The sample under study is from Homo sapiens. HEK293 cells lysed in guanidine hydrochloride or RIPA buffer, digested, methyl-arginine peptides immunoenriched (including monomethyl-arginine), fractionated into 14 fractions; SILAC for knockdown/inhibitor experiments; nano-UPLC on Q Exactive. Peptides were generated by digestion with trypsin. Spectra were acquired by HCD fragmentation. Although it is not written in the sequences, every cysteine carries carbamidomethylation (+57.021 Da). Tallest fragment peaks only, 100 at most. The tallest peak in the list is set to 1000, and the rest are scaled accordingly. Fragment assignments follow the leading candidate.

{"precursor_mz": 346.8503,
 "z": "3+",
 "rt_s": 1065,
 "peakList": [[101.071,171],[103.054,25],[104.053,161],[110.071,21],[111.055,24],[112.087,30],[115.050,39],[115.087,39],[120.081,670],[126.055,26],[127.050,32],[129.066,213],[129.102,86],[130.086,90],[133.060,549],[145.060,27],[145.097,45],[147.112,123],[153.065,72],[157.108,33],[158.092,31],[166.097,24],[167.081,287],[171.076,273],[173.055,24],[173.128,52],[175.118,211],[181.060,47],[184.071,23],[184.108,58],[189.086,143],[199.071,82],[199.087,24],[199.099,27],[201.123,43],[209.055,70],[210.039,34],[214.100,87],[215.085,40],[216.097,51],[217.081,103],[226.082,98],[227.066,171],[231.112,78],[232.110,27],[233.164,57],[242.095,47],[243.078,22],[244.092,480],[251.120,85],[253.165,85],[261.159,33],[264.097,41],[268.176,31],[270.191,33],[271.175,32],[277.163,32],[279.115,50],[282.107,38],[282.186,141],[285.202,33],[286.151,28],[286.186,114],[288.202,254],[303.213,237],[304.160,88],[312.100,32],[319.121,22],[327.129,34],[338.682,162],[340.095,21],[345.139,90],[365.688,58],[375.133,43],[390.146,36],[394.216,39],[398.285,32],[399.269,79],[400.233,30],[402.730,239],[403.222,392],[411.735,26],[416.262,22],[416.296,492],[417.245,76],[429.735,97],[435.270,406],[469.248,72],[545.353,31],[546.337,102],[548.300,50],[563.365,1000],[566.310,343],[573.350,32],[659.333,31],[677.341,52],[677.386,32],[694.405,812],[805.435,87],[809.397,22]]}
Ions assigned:
147.112 → y1
303.213 → y2
416.296 → y3
563.365 → y4
282.186 → y4^2+
694.405 → y5
411.735 → y6^2+
469.248 → y7^2+
217.081 → b2
345.139 → b3
129.102 → y1-H2O
130.086 → y1-NH3
285.202 → y2-H2O
286.186 → y2-NH3
398.285 → y3-H2O
399.269 → y3-NH3
545.353 → y4-H2O
546.337 → y4-NH3
805.435 → y6-NH3
403.222 → y6-NH3^2+
199.071 → b2-H2O
327.129 → b3-H2O
189.086 → a2
216.097 → internal DQ-CO
233.164 → internal FL-CO
244.092 → internal DQ
251.120 → internal MF-CO
261.159 → internal FL
270.191 → internal LR
279.115 → internal MF
375.133 → internal DQM
548.300 → internal MFLR
101.071 → Imm-Q
104.053 → Imm-M
112.087 → Imm-R-NH3
120.081 → Imm-F
Best candidate: TDQMFLRK
Chance of being right: 99%
Precursor error: -3.6 ppm
Explained intensity: 54%
Bond coverage: 7 of 7
Source protein: Protein phosphatase 1F (PPM1F, P49593)
Organism: Homo sapiens
Observed mass: 1037.529 Da